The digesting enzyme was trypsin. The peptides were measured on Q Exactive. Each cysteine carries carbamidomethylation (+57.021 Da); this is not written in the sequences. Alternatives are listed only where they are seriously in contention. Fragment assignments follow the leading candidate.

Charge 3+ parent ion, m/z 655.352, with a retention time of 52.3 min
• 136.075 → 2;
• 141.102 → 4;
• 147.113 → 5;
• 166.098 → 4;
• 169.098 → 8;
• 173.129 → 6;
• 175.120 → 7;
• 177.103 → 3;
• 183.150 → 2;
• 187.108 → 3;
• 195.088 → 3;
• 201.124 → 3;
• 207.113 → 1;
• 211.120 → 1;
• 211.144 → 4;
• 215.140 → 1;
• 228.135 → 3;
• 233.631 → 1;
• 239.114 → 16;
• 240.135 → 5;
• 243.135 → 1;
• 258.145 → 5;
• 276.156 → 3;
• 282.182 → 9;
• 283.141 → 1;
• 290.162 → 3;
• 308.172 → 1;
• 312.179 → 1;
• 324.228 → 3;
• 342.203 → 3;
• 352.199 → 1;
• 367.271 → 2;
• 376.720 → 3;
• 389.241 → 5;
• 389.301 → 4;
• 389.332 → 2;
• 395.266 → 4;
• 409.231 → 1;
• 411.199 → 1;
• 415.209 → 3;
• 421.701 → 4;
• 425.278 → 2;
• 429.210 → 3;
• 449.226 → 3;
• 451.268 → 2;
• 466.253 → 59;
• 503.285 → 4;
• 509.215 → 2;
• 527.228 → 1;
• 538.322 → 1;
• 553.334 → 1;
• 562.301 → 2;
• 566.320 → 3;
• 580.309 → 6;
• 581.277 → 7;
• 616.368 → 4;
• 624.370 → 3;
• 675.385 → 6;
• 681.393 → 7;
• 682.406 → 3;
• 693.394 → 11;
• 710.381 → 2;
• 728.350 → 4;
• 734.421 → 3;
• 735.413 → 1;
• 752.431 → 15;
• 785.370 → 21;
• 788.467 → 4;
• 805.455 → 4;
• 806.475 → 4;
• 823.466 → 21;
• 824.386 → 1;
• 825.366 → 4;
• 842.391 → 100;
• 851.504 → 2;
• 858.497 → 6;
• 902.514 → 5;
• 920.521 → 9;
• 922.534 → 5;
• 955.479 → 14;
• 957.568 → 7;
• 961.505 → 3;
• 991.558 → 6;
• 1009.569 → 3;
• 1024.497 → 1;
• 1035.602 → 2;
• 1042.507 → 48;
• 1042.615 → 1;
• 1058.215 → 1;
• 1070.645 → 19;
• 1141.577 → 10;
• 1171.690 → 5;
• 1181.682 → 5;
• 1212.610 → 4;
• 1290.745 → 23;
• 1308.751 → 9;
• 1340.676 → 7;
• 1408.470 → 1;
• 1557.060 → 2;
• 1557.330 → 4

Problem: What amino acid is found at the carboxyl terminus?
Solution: Arginine (R).

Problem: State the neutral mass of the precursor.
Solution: Result 1963.034 Da; calc: (m/z − 1.00728) × 3.

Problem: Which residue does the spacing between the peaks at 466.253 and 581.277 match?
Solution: With a residue mass of 115.027, aspartate (D) matches the gap of 115.024.

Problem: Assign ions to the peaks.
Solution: y1 = 175.120, y2 = 312.179, y3 = 409.231, y4 = 466.253, y4++ = 233.631, y5 = 581.277, y6 = 728.350, y7 = 785.370, y8 = 842.391, y8++ = 421.701, y9 = 955.479, y10 = 1042.507, y11 = 1141.577, y12 = 1212.610, y14 = 1340.676, b2 = 169.098, b3 = 282.182, b4 = 395.266, b6 = 624.370, b7 = 681.393, b8 = 752.431, b9 = 823.466, b10 = 922.534, b11 = 1009.569, y4-NH3 = 449.226, y8-H2O = 824.386, y8-NH3 = 825.366, y10-H2O = 1024.497, b8-H2O = 734.421, b9-H2O = 805.455, b11-H2O = 991.558, a2 = 141.102, a4 = 367.271, internal-SI-CO = 173.129, internal-PL-CO = 183.150, internal-VS = 187.108, internal-SI = 201.124, internal-PL = 211.144, internal-IT = 215.140, internal-IGG = 228.135, internal-AVS-H2O = 240.135, internal-AVS = 258.145, internal-PLI = 324.228, internal-PLIT = 425.278, internal-PLITQ = 553.334

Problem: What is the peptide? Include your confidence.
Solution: APLITQGAAVSIGGFDGPHR
Confidence in the match: 0.98
Probably mixed in: HTLVEIINLEK/2 at m/z 654.88, with y1 = 147.113, b2 = 239.114, y2 = 276.156, b3 = 352.199, y3 = 389.241, b4 = 451.268, y4 = 503.285, b5 = 580.309, y5 = 616.368, b6 = 693.394, b7 = 806.475, y7 = 858.497, b8 = 920.521, y8 = 957.568, y9 = 1070.645, y10 = 1171.690